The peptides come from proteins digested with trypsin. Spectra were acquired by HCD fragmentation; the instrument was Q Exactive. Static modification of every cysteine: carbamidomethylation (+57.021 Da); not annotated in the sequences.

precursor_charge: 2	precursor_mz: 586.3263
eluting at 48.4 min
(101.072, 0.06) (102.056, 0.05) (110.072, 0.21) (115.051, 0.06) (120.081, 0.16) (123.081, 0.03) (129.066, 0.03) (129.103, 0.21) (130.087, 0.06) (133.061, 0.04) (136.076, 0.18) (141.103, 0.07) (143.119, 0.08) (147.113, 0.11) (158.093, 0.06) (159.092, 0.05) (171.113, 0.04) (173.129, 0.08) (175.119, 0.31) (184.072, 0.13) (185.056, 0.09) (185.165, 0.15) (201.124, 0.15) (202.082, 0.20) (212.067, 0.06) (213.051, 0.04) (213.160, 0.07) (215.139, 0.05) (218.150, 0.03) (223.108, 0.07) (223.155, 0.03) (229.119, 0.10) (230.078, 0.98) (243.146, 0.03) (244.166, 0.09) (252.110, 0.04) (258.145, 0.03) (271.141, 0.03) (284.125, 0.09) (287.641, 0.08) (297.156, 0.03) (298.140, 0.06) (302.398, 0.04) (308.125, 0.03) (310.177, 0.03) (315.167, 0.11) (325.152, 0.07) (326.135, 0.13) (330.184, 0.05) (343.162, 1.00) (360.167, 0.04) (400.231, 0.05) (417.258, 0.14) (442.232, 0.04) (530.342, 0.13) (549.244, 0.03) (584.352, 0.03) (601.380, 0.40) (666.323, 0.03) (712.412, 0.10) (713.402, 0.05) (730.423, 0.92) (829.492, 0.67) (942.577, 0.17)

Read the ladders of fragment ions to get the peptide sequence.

In neutral form, the 2+ precursor at m/z 586.3263 has a mass of 1170.638 Da.

The y-ion series, read from the C-terminus, with a start of 19.018 (water plus a proton):
y1 175.119: +156.101 = R
y(n) 417.258: +242.139 = possibly E + L/I, or K + N
y(n) 530.342: +113.084 = L/I
y(n) 601.380: +71.038 = A
y(n) 730.423: +129.043 = E
y(n) 829.492: +99.069 = V
y(n) 942.577: +113.085 = L/I
Last y ion to whole peptide (MH+): 229.07 = possibly D + N

Here is the b series, read from the N-terminus and starting from a proton (1.007):
b2 230.078: +229.071 = possibly D + N
b3 343.162: +113.084 = L/I
b4 442.232: +99.070 = V

That gives (229.071 Da)LVEAL(242.139 Da)R; these steps do not settle the rest. L stands for leucine or isoleucine, which have the same mass.

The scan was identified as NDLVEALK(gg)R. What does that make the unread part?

229.071 Da is ND, whose residues add up to 229.070.
242.139 Da is K(gg), whose residues add up to 242.138.
Its calculated mass is 1170.636 Da, and the precursor gives 1170.638.

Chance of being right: 99%
What each peak is: y1 175.119, y2 417.258, y3 530.342, y4 601.380, y5 730.423, y6 829.492, y7 942.577, b2 230.078, b3 343.162, b4 442.232, y1-NH3 158.093, y2-NH3 400.231, y4-NH3 584.352, y5-H2O 712.412, y5-NH3 713.402, b2-H2O 212.067, b2-NH3 213.051, b3-H2O 325.152, b3-NH3 326.135, a2 202.082, a3 315.167, internal LV-CO 185.165, internal DL-CO 201.124, internal LV 213.160, internal DL 229.119, Imm-E 102.056